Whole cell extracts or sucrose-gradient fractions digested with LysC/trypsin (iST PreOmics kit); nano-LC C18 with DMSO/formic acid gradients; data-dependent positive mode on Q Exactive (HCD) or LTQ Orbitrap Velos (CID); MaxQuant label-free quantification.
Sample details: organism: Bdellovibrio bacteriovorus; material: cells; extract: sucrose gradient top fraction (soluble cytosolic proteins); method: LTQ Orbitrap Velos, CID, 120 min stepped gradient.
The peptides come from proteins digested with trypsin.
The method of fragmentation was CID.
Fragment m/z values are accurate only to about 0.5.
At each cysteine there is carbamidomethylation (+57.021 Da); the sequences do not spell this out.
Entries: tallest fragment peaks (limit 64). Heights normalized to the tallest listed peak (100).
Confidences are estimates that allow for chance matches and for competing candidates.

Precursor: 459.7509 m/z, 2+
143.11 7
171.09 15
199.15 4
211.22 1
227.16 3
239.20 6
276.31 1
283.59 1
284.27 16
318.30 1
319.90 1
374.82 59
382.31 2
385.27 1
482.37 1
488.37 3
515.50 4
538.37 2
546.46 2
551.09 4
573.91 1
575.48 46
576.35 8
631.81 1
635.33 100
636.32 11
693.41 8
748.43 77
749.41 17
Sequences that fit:
- AVLPDFEK 99%
PTMs: none
Formula: C43H67N9O13
Precursor mass error: +1.5 ppm
Matched intensity: 75%
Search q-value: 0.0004
Protein match: Polyribonucleotide nucleotidyltransferase (pnp, Q6MMS2)
Observed mass: 917.487 Da
Interpreted peaks:
m/z 143.11: a2
m/z 171.09: b2
m/z 284.27: b3
m/z 374.82: y6++
m/z 538.37: y4
m/z 635.33: y5
m/z 636.32: y5 isotope
m/z 748.43: y6
m/z 749.41: y6 isotope